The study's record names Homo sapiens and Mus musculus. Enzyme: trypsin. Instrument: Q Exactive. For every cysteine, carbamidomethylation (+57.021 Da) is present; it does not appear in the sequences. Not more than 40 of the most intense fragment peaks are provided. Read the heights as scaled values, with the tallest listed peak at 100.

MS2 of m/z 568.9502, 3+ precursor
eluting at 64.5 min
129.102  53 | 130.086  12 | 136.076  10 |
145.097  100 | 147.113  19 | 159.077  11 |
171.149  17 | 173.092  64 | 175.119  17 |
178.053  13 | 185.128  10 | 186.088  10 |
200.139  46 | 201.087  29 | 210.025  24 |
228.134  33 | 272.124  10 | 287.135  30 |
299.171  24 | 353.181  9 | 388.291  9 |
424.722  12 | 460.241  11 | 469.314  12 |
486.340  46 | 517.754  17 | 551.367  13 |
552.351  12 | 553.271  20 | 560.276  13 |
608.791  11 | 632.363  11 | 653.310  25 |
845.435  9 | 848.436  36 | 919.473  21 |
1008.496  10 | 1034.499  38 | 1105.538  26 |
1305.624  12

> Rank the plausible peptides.
TANLAEAN[Deamidated]ASEEDKIK
Chance of being right: 0.99

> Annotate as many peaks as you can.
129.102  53 [y(1)-H2O] | 130.086  12 [y(1)-NH3] | 136.076  10 [unknown] |
145.097  100 [a(2)] | 147.113  19 [y(1)] | 159.077  11 [internal-AS] |
171.149  17 [unknown] | 173.092  64 [b(2)] | 175.119  17 [unknown] |
178.053  13 [unknown] | 185.128  10 [internal-LA] | 186.088  10 [internal-AN] |
200.139  46 [internal-NL-CO] | 201.087  29 [internal-AE] | 210.025  24 [unknown] |
228.134  33 [internal-NL] | 272.124  10 [internal-AEA] | 287.135  30 [b(3)] |
299.171  24 [internal-ANL] | 353.181  9 [unknown] | 388.291  9 [y(3)] |
424.722  12 [y(7)^2] | 460.241  11 [y(8)^2] | 469.314  12 [unknown] |
486.340  46 [unknown] | 517.754  17 [y(9)^2] | 551.367  13 [unknown] |
552.351  12 [unknown] | 553.271  20 [y(10)^2] | 560.276  13 [unknown] |
608.791  11 [y(11)-H2O^2] | 632.363  11 [y(5)] | 653.310  25 [y(12)^2] |
845.435  9 [unknown] | 848.436  36 [y(7)] | 919.473  21 [y(8)] |
1008.496  10 [unknown] | 1034.499  38 [y(9)] | 1105.538  26 [y(10)] |
1305.624  12 [y(12)]

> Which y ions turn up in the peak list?
y1, y3, y5, y7, y8, y9, y10 and y12.

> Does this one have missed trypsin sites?
1 missed, following K14.

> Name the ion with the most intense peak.
m/z 145.097 = a(2); the first 2 residues (TA), charge 1+, minus CO.

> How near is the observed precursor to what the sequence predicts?
Theoretical m/z = 568.9477, thus error = +4.3 ppm.